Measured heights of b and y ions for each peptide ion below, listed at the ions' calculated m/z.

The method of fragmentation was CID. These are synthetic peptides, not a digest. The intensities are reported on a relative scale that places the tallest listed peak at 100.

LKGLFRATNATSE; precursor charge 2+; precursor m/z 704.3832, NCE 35
(235.092 8%) y2, (242.186 8%) b2, (299.208 3%) b3, (336.140 5%) y3, (393.753 1%) b7^2
(407.177 3%) y4, (412.292 5%) b4, (425.207 1%) y8^2, (444.277 4%) b8^2, (501.298 7%) b9^2
(521.220 13%) y5, (536.817 24%) b10^2, (555.283 3%) y10^2, (559.360 5%) b5, (587.341 100%) b11^2
(622.268 29%) y6, (630.857 57%) b12^2, (647.841 32%) y12^2, (693.305 1%) y7, (715.461 11%) b6
(786.498 12%) b7, (849.406 16%) y8, (887.546 19%) b8, (996.474 29%) y9, (1001.589 21%) b9
(1072.626 35%) b10, (1109.559 7%) y10, (1166.580 83%) y11, (1173.674 16%) b11, (1260.706 3%) b12

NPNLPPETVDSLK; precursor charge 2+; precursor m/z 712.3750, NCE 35
(212.103 4%) b2, (326.146 6%) b3, (439.230 24%) b4, (493.264 13%) y9^2, (549.806 1%) y10^2
(561.324 1%) y5, (606.827 2%) y11^2, (655.354 14%) y12^2, (662.372 1%) y6, (863.426 2%) b8
(888.467 3%) y8, (985.520 100%) y9, (1098.604 11%) y10, (1212.647 2%) y11, (1277.637 1%) b12

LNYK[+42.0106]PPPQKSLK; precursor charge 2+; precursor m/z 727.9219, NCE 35
(228.134 3%) b2, (347.229 1%) y3, (391.198 8%) b3, (447.774 7%) y8^2, (532.827 6%) y9^2
(561.303 12%) b4, (614.358 10%) y10^2, (654.869 1%) b11^2, (658.356 1%) b5, (671.380 3%) y11^2
(700.435 3%) y6, (797.488 7%) y7, (894.541 100%) y8, (1064.646 4%) y9, (1227.710 1%) y10
(1308.731 3%) b11

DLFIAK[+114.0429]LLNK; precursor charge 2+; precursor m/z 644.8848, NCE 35
(229.118 14%) b2, (261.156 43%) y2, (365.235 3%) y5^2, (374.240 27%) y3, (376.187 58%) b3
(400.753 4%) y6^2, (401.727 3%) b6^2, (457.295 8%) y7^2, (487.324 30%) y4, (489.271 37%) b4
(514.811 4%) b8^2, (530.829 89%) y8^2, (560.308 31%) b5, (571.832 5%) b9^2, (587.371 54%) y9^2
(729.462 43%) y5, (800.499 100%) y6, (802.446 18%) b6, (913.583 63%) y7, (915.530 28%) b7
(1028.614 60%) b8, (1060.651 21%) y8, (1142.657 31%) b9

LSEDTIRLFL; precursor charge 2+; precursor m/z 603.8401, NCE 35
(201.123 4%) b2, (279.170 16%) y2, (330.166 2%) b3, (392.254 6%) y3, (408.217 3%) b7^2
(445.193 8%) b4, (464.759 13%) b8^2, (503.782 5%) y8^2, (538.293 100%) b9^2, (546.241 8%) b5
(547.298 7%) y9^2, (548.355 21%) y4, (659.325 5%) b6, (661.440 14%) y5, (762.487 11%) y6
(815.426 25%) b7, (877.514 14%) y7, (928.510 35%) b8, (1006.557 17%) y8, (1075.578 11%) b9
(1093.589 4%) y9

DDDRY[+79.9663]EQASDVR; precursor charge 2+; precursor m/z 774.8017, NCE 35
(274.187 55%) y2, (389.214 2%) y3, (476.246 3%) y4, (502.189 1%) b4, (537.182 3%) b8^2
(547.283 5%) y5, (602.261 29%) y9^2, (659.775 100%) y10^2, (675.342 8%) y6, (717.288 52%) y11^2
(745.219 4%) b5, (804.385 2%) y7, (874.261 7%) b6, (1002.320 6%) b7, (1047.414 4%) y8
(1073.357 5%) b8, (1160.389 7%) b9, (1275.416 81%) b10, (1374.484 5%) b11

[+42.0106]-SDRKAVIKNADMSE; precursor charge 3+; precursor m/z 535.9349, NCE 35
(235.092 16%) y2, (300.659 1%) b5^2, (350.193 3%) b6^2, (366.133 2%) y3, (401.178 2%) b3
(406.735 3%) b7^2, (454.213 5%) y8^2, (470.782 11%) b8^2, (481.160 12%) y4, (503.747 18%) y9^2
(527.804 7%) b9^2, (529.273 5%) b4, (563.322 6%) b10^2, (600.310 2%) b5, (620.836 18%) b11^2
(666.240 3%) y6, (686.356 89%) b12^2, (699.378 6%) b6, (729.872 100%) b13^2, (738.877 4%) y13^2
(794.335 2%) y7, (812.462 5%) b7, (907.419 3%) y8, (940.557 1%) b8

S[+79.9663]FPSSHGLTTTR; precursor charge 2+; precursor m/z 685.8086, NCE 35
(276.167 2%) y2, (315.074 2%) b2, (377.214 2%) y3, (393.217 1%) y7^2, (412.127 1%) b3
(436.733 4%) y8^2, (478.262 6%) y4, (480.249 7%) y9^2, (497.705 3%) b9^2, (499.159 2%) b4
(528.775 100%) y10^2, (548.229 2%) b10^2, (591.346 20%) y5, (598.753 7%) b11^2, (602.309 56%) y11^2
(648.367 11%) y6, (723.250 2%) b6, (785.426 5%) y7, (872.458 5%) y8, (893.355 3%) b8
(959.490 7%) y9, (1056.543 4%) y10, (1095.451 2%) b10, (1196.498 2%) b11

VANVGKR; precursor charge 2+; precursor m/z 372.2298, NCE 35
(171.113 27%) b2, (175.119 15%) y1, (285.156 29%) b3, (287.177 85%) y5^2, (303.214 5%) y2
(322.696 100%) y6^2, (360.235 91%) y3, (384.224 9%) b4, (441.246 3%) b5, (459.304 35%) y4
(569.341 3%) b6, (573.347 94%) y5, (644.384 19%) y6

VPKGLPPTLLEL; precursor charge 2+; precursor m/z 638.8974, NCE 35
(197.128 3%) b2, (261.145 4%) y2, (325.223 3%) b3, (374.229 4%) y3, (452.287 5%) b9^2
(487.313 2%) y4, (495.329 100%) b5, (508.829 17%) b10^2, (573.350 86%) b11^2, (588.360 1%) y5
(589.363 22%) y11^2, (592.382 8%) b6, (685.413 5%) y6, (782.466 94%) y7, (790.482 5%) b8
(903.566 17%) b9, (952.571 4%) y9, (1016.650 28%) b10, (1080.666 3%) y10, (1145.693 2%) b11

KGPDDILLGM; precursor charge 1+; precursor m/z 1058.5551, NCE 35
(398.203 12%) b4, (433.248 1%) y4, (513.230 12%) b5, (626.314 20%) b6, (739.398 30%) b7
(852.483 100%) b8, (873.439 5%) y8, (909.504 29%) b9, (930.460 12%) y9

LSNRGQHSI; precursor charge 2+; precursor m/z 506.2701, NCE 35
(201.123 2%) b2, (219.134 6%) y2, (349.191 4%) y6^2, (356.193 8%) y3, (397.207 44%) b7^2
(406.212 9%) y7^2, (440.723 100%) b8^2, (449.728 76%) y8^2, (471.267 3%) b4, (484.251 2%) y4
(528.289 2%) b5, (541.273 2%) y5, (656.347 19%) b6, (793.406 16%) b7, (811.417 2%) y7